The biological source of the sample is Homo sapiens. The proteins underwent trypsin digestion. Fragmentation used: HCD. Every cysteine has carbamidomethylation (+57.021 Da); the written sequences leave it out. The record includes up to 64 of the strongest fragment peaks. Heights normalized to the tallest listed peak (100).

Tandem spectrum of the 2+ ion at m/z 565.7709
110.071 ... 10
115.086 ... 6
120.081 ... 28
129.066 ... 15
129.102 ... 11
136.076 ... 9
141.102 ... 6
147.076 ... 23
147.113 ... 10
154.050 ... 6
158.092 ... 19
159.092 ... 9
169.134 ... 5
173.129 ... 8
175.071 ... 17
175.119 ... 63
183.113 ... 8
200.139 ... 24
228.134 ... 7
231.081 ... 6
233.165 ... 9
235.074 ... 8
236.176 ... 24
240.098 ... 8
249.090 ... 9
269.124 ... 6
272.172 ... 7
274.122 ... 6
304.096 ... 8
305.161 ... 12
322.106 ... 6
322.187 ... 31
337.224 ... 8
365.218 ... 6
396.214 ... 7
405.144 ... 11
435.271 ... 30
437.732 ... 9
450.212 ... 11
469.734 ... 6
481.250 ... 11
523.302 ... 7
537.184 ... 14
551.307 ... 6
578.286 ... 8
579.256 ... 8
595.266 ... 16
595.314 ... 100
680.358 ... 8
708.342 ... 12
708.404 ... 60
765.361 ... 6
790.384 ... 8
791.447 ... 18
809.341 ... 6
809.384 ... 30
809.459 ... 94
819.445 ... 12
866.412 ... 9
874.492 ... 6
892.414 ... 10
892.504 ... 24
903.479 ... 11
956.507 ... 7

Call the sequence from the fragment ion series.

The neutral mass is 1129.527 Da for the 2+ precursor at m/z 565.7709.

y ladder (C-terminus first), start = water + proton (19.018):
y1 175.119: +156.101 = R
y2 322.187: +147.068 = F
y3 435.271: +113.084 = L/I
How far from the last y ion to MH+? 695.26 = a gap that this step does not resolve

Series: b; read from: N-terminus; start: a proton (1.007):
b2 175.071: +174.064 = a gap consistent with S + S
b3 322.106: +147.035 = M(+15.99)

Given the precursor mass, the b ion at 322.106 and the y ion at 435.271 break bonds that are 374.16 apart: a gap that this step does not resolve

Combined: <174.064>M[+15.9949]<374.16>LFR. These steps give only the mass of each gap. L = Leu or Ile.

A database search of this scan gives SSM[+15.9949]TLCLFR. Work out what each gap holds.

- SS: calculated 174.064, observed 174.064
- TLC[+57.0215]: calculated 374.162, observed 374.16
Calculated mass 1129.526 Da; observed 1129.527 Da.

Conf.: high
Peak annotations:
m/z 175.119: y1
m/z 322.187: y2
m/z 435.271: y3
m/z 175.071: b2
m/z 322.106: b3
m/z 158.092: y1-NH3
m/z 305.161: y2-NH3
m/z 396.214: y6-H2O++
m/z 469.734: y7-H2O++
m/z 304.096: b3-H2O
m/z 405.144: b4-H2O
m/z 147.076: a2
m/z 120.081: immonium F